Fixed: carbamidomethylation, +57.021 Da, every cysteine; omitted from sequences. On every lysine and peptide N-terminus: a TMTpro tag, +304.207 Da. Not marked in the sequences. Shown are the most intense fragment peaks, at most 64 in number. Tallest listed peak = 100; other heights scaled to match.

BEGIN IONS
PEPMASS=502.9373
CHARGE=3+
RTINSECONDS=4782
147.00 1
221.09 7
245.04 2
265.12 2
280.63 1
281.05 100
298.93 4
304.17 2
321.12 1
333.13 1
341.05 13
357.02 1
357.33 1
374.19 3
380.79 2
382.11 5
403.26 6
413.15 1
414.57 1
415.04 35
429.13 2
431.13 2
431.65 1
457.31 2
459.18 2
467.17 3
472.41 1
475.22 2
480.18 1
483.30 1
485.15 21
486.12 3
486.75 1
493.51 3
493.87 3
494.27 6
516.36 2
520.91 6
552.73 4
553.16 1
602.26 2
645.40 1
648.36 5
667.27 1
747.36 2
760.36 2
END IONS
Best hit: DDIVDEIVER, probable, 90%
PTMs: only the fixed ones
Molecular formula: C58[13C]7H108N14[15N]2O24
Monoisotopic mass: 1505.7898 Da
Mass error: +0.2 ppm
Bonds covered: 6 of 9
Organism: Streptomyces formicae
Peak labels: 403.26 y3+ | 516.36 y4+ | 645.40 y5+ | 760.36 y6+ | 648.36 b3+ | 747.36 b4+ | 552.73 b7++ | 602.26 b8++

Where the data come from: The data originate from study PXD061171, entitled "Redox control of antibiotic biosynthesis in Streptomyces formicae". The sample under study is from Streptomyces formicae. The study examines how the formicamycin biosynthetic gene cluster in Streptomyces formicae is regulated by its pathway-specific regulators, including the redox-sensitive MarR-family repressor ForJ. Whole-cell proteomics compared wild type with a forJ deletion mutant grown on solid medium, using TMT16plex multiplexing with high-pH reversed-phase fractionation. Experimental condition: material: whole-cell biomass; medium: SFM agar; time: 5 days growth. Digestion enzyme: trypsin. Recorded with CID fragmentation (instrument: Orbitrap Eclipse). Fragment m/z values are accurate only to about 0.5.